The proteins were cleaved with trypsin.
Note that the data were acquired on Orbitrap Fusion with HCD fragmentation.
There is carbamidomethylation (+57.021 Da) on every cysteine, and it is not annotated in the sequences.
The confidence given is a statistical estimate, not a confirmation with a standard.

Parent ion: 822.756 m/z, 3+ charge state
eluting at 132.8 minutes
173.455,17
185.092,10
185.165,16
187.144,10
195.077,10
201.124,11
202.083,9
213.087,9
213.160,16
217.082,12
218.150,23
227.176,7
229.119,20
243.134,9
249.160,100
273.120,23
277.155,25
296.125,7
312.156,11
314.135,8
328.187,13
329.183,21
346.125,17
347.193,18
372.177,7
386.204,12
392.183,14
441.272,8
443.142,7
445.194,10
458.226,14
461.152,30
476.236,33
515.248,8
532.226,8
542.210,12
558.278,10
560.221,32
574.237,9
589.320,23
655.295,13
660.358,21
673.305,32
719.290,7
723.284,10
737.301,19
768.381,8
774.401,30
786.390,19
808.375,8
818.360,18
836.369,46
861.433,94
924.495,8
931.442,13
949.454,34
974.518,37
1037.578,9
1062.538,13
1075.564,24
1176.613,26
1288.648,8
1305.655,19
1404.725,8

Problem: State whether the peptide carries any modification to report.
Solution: Nope.

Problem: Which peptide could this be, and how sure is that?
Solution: YIDTEDVILVETTISNALEEAK (prob. 99%)

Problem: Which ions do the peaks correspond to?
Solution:
- y2, 218.150
- y3, 347.193
- y4, 476.236
- y5, 589.320
- y6, 660.358
- y7, 774.401
- y8, 861.433
- y9, 974.518
- y10, 1075.564
- y11, 1176.613
- y12, 1305.655
- y13, 1404.725
- b2, 277.155
- b3, 392.183
- b6, 737.301
- b7, 836.369
- b8, 949.454
- b9, 1062.538
- y2-NH3, 201.124
- y3-H2O, 329.183
- y4-H2O, 458.226
- b6-H2O, 719.290
- b7-H2O, 818.360
- b8-H2O, 931.442
- a2, 249.160
- a7, 808.375
- internal-VI-CO, 185.165
- internal-SN, 202.083
- internal-VI, 213.160
- internal-DT, 217.082
- internal-IL, 227.176
- internal-ID, 229.119
- internal-LE, 243.134
- internal-SNA, 273.120
- internal-DVI, 328.187
- internal-DTE, 346.125
- internal-LEE, 372.177
- internal-ISNA, 386.204
- internal-DVIL, 441.272
- internal-TEDV, 445.194
- internal-DTED, 461.152

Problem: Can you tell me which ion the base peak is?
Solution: m/z: 249.160 | Ion: a2 | Description: the first 2 residues (YI), charge 1+, minus CO